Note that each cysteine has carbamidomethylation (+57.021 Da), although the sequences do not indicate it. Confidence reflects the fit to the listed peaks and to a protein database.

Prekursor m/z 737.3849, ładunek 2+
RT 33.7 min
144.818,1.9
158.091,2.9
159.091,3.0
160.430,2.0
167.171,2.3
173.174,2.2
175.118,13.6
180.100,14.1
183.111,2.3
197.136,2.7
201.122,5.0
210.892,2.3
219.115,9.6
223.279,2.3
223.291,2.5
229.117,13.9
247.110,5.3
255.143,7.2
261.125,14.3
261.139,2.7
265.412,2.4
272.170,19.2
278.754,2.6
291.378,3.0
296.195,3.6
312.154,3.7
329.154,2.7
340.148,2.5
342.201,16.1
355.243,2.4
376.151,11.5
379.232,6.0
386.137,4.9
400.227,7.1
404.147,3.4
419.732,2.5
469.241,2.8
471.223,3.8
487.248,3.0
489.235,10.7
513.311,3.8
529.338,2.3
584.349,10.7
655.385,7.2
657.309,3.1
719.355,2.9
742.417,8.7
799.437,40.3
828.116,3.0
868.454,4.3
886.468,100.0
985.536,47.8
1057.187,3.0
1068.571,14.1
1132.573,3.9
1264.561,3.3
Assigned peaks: 175.118 -> y1 +R, 272.170 -> y2 +P, 400.227 -> y3 +Q, 513.311 -> y4 +L, 584.349 -> y5 +A, 655.385 -> y6 +A, 742.417 -> y7 +S, 799.437 -> y8 +G, 886.468 -> y9 +S, 985.536 -> y10 +V, 1132.573 -> y11 +M(+15.99), 229.117 -> b2 +LD, 342.201 -> b3 +L, 489.235 -> b4 +M(+15.99), 158.091 -> y1-NH3, 255.143 -> y2-NH3, 868.454 -> y9-H2O, 1068.571 -> y11-CH4SO, 471.223 -> b4-H2O, 201.122 -> a2, 219.115 -> internal-M(+15.99)V-CO, 247.110 -> internal-M(+15.99)V, 261.125 -> internal-LM(+15.99), 376.151 -> internal-DLM(+15.99)
Best hit: LDLM(+15.99)VSGSAALQPR
Estimated confidence: 99%
Could also be: none
Monoisotopic mass: 1472.7657 Da; Error: -7.1 ppm; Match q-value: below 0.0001; Source protein: AMP-dependent synthetase and ligase (Fjoh_4728, A5FAN8); Location: 336-349; Order not fixed by the main ion series: L1-D2

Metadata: Organism(s): Flavobacterium johnsoniae UW101. Experimental condition: strain: UW101; material: soluble fraction; extract: SDS-PAGE gel bands, trypsin digest. Proteolysis: trypsin. Mass spectrometer: Orbitrap Fusion Lumos.